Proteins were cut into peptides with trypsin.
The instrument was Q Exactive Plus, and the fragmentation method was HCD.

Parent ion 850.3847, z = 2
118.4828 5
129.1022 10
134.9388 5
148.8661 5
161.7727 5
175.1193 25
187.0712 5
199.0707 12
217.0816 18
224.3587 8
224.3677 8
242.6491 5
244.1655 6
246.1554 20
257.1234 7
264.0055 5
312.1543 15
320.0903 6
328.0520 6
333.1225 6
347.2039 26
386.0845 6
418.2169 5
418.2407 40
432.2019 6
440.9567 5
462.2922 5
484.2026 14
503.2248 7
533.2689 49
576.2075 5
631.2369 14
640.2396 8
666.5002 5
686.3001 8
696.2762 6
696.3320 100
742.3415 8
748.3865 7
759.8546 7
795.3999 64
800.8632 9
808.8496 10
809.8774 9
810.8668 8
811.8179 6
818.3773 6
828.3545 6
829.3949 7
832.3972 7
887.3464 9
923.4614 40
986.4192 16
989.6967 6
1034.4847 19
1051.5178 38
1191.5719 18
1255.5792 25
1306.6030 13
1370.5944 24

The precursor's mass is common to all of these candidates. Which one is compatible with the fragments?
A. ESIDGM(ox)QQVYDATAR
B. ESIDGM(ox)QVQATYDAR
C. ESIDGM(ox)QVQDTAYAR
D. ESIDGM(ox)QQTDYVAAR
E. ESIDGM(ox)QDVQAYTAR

Choice A, ESIDGM(ox)QQVYDATAR.

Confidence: 0.99
Peak assignments:
| m/z | ion |
|---|---|
| 175.1193 | y1 |
| 187.0712 | internal-DA |
| 199.0707 | b2-H2O |
| 217.0816 | b2 |
| 246.1554 | y2 |
| 257.1234 | internal-QQ |
| 312.1543 | b3-H2O |
| 320.0903 | internal-DGM(ox) |
| 333.1225 | internal-GM(ox)Q |
| 347.2039 | y3 |
| 418.2407 | y4 |
| 484.2026 | b5-H2O |
| 503.2248 | internal-M(ox)QQV |
| 533.2689 | y5 |
| 631.2369 | b6-H2O |
| 696.3320 | y6 |
| 742.3415 | y13 2+ |
| 795.3999 | y7 |
| 923.4614 | y8 |
| 986.4192 | b9-H2O |
| 1034.4847 | y9-NH3 |
| 1051.5178 | y9 |
| 1191.5719 | y11-CH4SO |
| 1255.5792 | y11 |
| 1306.6030 | y12-CH4SO |
| 1370.5944 | y12 |